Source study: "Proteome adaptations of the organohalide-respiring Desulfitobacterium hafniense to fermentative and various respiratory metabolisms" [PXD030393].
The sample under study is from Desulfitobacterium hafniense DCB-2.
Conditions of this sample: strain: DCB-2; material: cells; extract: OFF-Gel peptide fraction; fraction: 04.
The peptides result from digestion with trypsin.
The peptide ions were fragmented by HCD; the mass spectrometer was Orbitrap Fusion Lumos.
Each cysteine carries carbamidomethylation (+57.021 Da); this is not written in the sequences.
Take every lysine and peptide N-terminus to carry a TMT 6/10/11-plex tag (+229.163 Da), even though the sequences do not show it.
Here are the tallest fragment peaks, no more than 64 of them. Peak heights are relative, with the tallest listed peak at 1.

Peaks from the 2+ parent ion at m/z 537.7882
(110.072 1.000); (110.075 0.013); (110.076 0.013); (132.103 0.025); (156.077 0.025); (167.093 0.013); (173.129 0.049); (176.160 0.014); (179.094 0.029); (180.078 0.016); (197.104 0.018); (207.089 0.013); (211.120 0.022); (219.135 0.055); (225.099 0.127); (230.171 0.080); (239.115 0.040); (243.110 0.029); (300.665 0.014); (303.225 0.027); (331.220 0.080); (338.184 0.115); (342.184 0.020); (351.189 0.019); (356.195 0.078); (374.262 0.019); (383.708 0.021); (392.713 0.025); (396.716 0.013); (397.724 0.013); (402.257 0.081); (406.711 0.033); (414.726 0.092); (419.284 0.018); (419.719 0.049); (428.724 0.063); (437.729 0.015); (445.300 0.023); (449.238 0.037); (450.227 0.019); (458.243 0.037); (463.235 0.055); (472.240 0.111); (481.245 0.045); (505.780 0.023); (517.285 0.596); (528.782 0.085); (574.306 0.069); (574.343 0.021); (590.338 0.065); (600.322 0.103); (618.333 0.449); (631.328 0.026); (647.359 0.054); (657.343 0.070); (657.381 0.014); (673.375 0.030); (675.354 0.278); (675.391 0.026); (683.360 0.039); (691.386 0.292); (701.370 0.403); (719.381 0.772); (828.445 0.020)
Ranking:
1. TADTTHSI (prob. 0.99)
Mods: only the fixed ones
Formula: C42[13C]4H76N11[15N]O17
Monoisotopic mass: 1073.5556 Da
Source protein: Radical SAM core domain-containing protein (Dhaf_1335, B8G273)
Protein positions: 321-328
Organism: Desulfitobacterium hafniense
Measured neutral mass: 1073.562 Da
Order taken from the database: none
Marked peaks:
- 110.072: H immonium
- 132.103: y1
- 197.104: int HS-CO
- 207.089: int HS-H2O
- 211.120: int TH-CO
- 219.135: y2
- 225.099: int HS
- 230.171: whole tag
- 239.115: int TH
- 303.225: a1
- 331.220: b1
- 338.184: y3-H2O
- 356.195: y3
- 374.262: a2
- 402.257: b2
- 419.719: b6-H2O²⁺
- 428.724: b6²⁺
- 463.235: b7-H2O²⁺
- 472.240: b7²⁺
- 517.285: b3
- 528.782: parent-H2O²⁺
- 590.338: a4
- 600.322: b4-H2O
- 618.333: b4
- 691.386: a5
- 701.370: b5-H2O
- 719.381: b5